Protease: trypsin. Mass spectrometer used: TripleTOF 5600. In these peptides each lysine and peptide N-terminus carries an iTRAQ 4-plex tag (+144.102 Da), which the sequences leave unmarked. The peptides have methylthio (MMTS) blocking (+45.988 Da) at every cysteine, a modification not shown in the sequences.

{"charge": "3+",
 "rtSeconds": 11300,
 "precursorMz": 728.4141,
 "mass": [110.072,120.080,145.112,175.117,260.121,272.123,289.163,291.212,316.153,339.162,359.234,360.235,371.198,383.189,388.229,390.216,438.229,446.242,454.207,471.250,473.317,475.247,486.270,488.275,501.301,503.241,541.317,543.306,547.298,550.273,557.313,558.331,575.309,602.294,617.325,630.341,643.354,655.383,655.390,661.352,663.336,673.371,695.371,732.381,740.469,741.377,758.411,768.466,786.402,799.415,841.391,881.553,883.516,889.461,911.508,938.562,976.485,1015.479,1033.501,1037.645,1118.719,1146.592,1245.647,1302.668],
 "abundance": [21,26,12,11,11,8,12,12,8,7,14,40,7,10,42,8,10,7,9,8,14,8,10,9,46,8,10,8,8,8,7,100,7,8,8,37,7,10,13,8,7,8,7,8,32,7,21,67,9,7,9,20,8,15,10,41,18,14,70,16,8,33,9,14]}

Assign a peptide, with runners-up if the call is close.
SGVLGPLLGVLGSMQAAEAIR (confidence 99%)

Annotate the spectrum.
175.117 y1, 272.123 int(AAE), 289.163 b2, 359.234 y3, 360.235 a3, 371.198 y7-NH3++, 388.229 b3, 471.250 y4-NH3, 488.275 y4, 541.317 y5-H2O, 558.331 b5, 630.341 y6, 655.390 b6, 740.469 a7, 741.377 y7-NH3, 758.411 y7, 768.466 b7, 881.553 b8, 889.461 y8, 938.562 b9, 976.485 y9, 1015.479 y10-H2O, 1033.501 y10, 1037.645 b10, 1146.592 y11, 1245.647 y12, 1302.668 y13